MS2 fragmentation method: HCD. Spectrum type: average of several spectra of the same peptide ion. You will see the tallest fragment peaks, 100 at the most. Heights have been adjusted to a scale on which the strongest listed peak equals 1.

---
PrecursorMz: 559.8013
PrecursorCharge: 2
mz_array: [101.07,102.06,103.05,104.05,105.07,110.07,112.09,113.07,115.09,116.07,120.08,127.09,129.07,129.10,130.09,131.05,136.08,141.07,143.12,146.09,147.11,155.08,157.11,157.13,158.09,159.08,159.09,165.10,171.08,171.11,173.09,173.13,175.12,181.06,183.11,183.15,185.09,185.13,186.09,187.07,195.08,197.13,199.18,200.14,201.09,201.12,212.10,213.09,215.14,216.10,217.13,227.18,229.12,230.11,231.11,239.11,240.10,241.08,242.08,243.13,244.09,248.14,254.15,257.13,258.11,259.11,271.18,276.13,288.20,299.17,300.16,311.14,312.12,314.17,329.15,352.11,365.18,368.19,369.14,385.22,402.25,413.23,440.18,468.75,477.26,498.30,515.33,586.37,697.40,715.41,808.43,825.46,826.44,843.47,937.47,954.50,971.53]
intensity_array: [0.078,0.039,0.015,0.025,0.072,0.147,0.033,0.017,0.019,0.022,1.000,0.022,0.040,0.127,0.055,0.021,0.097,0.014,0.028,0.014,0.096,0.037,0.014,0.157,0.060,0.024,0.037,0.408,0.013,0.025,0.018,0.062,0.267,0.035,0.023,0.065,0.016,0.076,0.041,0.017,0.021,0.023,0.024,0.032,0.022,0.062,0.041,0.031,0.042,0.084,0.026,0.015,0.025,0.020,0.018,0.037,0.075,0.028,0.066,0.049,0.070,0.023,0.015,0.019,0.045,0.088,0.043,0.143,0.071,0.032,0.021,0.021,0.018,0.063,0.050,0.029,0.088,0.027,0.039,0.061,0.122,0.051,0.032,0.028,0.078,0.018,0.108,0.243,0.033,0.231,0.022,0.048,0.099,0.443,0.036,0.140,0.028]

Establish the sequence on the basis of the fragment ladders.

At charge 2+, a precursor m/z of 559.8013 gives a neutral mass of 1117.588 Da.

y series read C-terminus first; origin at water plus a proton (19.018):
y1 175.12: +156.10 = R
y2 288.20: +113.08 = L/I
y3 402.25: +114.05 = N
y4 515.33: +113.08 = L/I
y5 586.37: +71.04 = A
y6 715.41: +129.04 = E
y7 843.47: +128.06 = Q
y8 971.53: +128.06 = Q
The last y ion falls 147.07 short of MH+, which corresponds to F

The peptide in the match is FQQEALNLR, at 1117.588 Da by calculation. Telling L from I takes more than these masses.

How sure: near certain
Peaks accounted for: Imm-F 120.08, y7 843.47, y1 175.12, y5 586.37, y6 715.41, internal-AL-CO 157.13, b2 276.13, y8-NH3 954.50, y3 402.25, y4 515.33, y7-NH3 826.44, b2-NH3 259.11, y8-H2O^2+ 477.26, Imm-Q 101.07, internal-AL 185.13, internal-QE-H2O 240.10, y2 288.20, internal-EAL 314.17, y3-NH3 385.22, y1-NH3 158.09, y7-H2O^2+ 413.23, internal-QEA 329.15, y7-H2O 825.46, internal-QE 258.11, y2-NH3 271.18, Imm-E 102.06, y6-H2O 697.40, Imm-R-NH3 112.09, internal-ALN 299.17, y8 971.53, a2 248.14, internal-EA 201.09, internal-QEA-H2O 311.14, internal-QE-CO 230.11, internal-QQ 257.13, internal-EA-CO 173.09, y4-NH3 498.30, y1-H2O 157.11